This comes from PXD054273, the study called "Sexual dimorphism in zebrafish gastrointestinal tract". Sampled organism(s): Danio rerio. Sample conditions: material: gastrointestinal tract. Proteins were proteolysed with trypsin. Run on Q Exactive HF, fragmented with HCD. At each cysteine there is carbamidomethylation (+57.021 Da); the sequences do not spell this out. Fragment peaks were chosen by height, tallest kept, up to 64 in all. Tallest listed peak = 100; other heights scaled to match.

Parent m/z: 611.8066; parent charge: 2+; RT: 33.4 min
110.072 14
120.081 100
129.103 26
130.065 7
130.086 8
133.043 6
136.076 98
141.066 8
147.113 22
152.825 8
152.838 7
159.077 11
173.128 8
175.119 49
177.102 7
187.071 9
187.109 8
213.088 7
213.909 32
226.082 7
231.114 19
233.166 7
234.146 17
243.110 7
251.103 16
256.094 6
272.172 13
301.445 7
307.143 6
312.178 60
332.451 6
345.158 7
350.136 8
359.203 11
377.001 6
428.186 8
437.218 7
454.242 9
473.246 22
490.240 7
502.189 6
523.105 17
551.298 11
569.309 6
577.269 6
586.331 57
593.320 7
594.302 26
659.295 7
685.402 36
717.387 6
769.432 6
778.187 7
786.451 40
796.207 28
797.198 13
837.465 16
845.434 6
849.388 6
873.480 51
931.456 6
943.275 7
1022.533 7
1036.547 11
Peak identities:
imm(Y): 136.076
y5: 586.331
y8: 873.480
y1: 175.119
y7: 786.451
y6: 685.402
y4: 473.246
y2: 272.172
a2: 159.077
y9: 1036.547
y3: 359.203
b2: 187.071
b3: 350.136
y5-NH3: 569.309
y7-NH3: 769.432
Possible sequences:
  ADYSTVLNSPR	firm
Mods: none
Molecular formula: C52H83N15O19
Theoretical neutral mass: 1221.5990 Da
Intensity explained: 40%
Bond coverage: 9 of 10
Observed mass: 1221.599 Da